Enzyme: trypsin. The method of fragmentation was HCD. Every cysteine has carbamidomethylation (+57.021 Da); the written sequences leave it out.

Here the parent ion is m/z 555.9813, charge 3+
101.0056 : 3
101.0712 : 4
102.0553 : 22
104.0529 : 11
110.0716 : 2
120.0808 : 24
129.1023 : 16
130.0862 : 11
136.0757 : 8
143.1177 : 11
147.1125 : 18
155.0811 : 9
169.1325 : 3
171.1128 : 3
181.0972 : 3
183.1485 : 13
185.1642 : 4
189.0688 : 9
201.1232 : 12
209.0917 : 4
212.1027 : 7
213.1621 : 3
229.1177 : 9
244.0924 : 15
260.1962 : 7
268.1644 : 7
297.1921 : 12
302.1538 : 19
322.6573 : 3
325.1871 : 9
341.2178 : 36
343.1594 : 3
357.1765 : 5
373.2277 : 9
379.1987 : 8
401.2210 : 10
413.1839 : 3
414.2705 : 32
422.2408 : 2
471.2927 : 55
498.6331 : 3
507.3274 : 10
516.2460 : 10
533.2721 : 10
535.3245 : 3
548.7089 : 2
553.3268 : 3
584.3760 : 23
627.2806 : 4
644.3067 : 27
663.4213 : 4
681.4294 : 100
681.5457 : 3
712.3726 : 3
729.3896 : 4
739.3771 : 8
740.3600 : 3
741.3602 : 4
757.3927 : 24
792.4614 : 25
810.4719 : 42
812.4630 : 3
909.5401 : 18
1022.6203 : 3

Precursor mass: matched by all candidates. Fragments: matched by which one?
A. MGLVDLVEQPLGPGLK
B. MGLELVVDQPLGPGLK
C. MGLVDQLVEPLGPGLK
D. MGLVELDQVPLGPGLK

Candidate C: MGLVDQLVEPLGPGLK. Matching the b and y ions to the spectrum gives 11 for A, 9 for B, 16 for C and 10 for D.

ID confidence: very strong
Interpreted peaks: Q immonium = 101.0712, E immonium = 102.0553, M immonium = 104.0529, y1-H2O = 129.1023, y1-NH3 = 130.0862, int. GL-CO = 143.1177, y1 = 147.1125, int. GP = 155.0811, int. GL = 171.1128, b2 = 189.0688, int. VE-CO = 201.1232, int. GPG = 212.1027, int. VE = 229.1177, int. DQ = 244.0924, y2 = 260.1962, int. PLG = 268.1644, b3 = 302.1538, int. LGPG = 325.1871, y7++ = 341.2178, int. VDQ = 343.1594, int. DQL = 357.1765, a4 = 373.2277, b4 = 401.2210, y4 = 414.2705, int. PLGPG = 422.2408, y5 = 471.2927, b5 = 516.2460, int. PLGPGL = 535.3245, y6 = 584.3760, b6-NH3 = 627.2806, b6 = 644.3067, y7 = 681.4294, b7-H2O = 739.3771, b7-NH3 = 740.3600, b7 = 757.3927, y8-H2O = 792.4614, y8 = 810.4719, y9 = 909.5401, y10 = 1022.6203